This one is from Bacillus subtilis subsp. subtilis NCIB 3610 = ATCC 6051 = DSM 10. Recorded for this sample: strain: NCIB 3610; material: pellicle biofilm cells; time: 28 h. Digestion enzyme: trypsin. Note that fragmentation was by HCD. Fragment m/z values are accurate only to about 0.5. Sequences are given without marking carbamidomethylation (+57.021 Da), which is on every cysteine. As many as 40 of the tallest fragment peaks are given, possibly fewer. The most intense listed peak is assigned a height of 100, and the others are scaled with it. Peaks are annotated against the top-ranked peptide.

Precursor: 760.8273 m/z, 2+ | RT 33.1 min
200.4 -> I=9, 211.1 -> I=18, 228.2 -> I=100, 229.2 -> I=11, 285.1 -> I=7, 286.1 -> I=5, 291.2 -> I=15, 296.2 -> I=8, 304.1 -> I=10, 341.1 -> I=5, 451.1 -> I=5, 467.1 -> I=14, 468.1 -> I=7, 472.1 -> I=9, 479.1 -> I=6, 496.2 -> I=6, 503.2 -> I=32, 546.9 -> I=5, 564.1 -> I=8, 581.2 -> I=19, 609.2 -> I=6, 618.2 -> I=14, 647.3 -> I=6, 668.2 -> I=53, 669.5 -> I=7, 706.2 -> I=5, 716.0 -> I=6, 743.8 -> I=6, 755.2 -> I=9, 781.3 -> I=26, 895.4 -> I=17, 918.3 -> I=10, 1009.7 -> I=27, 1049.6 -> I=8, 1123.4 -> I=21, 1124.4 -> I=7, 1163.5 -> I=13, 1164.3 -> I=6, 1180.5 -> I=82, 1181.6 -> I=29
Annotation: 291.2 y3, 503.2 y5, 618.2 y6, 755.2 y7, 918.3 y8, 1049.6 y9, 472.1 b4, 609.2 y10-H2O^2
Candidates, best first: {"GDIWMYHDPDSGK": "probable, 90%"}
Chemical formula: C67H93N17O22S; Theoretical neutral mass: 1519.6402 Da; Explained intensity: 15%; Backbone bonds with an ion: 6 of 12